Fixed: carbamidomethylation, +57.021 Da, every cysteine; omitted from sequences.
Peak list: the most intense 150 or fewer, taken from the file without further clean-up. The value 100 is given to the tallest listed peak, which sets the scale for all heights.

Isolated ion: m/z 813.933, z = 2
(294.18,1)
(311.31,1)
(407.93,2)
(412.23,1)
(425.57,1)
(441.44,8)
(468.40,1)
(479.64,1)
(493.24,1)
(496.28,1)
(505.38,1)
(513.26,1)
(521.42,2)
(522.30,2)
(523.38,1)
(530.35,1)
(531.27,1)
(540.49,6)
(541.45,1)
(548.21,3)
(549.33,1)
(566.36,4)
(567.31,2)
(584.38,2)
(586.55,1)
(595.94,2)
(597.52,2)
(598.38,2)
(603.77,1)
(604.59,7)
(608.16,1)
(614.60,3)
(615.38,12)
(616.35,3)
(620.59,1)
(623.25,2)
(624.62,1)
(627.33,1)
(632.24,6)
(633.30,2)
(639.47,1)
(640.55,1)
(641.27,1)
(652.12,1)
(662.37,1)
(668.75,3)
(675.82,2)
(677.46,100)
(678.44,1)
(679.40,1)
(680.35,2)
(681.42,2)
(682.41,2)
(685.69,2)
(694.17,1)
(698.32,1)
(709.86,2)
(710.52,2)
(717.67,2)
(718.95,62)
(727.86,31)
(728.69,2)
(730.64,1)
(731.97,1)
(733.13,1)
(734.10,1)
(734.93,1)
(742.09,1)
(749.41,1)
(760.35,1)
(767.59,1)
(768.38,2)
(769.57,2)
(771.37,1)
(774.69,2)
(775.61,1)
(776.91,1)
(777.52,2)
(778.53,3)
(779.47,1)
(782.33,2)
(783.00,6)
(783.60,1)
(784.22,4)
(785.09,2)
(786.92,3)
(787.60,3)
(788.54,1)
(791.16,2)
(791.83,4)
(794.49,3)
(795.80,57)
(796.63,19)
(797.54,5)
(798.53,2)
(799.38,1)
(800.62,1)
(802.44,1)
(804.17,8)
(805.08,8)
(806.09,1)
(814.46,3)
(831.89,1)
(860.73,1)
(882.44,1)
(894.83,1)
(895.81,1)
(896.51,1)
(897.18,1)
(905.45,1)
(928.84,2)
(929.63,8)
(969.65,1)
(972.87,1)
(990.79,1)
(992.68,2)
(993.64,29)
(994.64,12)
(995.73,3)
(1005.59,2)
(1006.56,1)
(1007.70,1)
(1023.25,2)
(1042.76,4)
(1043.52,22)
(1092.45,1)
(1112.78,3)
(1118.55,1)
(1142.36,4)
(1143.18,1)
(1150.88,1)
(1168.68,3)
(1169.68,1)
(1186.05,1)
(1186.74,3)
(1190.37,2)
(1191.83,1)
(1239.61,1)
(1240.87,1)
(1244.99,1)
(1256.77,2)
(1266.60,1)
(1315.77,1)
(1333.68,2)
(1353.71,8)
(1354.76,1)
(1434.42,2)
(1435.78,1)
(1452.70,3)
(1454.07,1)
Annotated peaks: [(441.44, "y3"), (604.59, "y4"), (929.63, "y7"), (1043.52, "y8"), (1256.77, "y10"), (1353.71, "y11"), (677.46, "y11^2"), (727.86, "y12^2"), (778.53, "y13^2"), (584.38, "b6"), (1186.74, "b11"), (718.95, "y12-H2O^2"), (566.36, "b6-H2O"), (1168.68, "b11-H2O"), (805.08, "parent-H2O^2"), (1169.68, "b11-H2O 13C"), (1354.76, "y11 13C")]
Likeliest peptide: ATTPNVNDPIYFLR[Label:13C(6)] [secure]
PTMs: a heavy SILAC label on R14; Molecular formula: C68[13C]6H113N19O22; Calculated monoisotopic mass: 1625.8509 Da; Organism: Saccharomyces cerevisiae; Neutral mass: 1625.851 Da

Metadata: Sample from Saccharomyces cerevisiae. The sample: run type: fraction series; material: daughter cells; time: one synchronized cell cycle from virgin G1 cells; fraction: 10. The proteins had been digested by trypsin. Instrument used: LTQ Orbitrap. Low-resolution MS/MS; allow 0.5 m/z on fragment masses.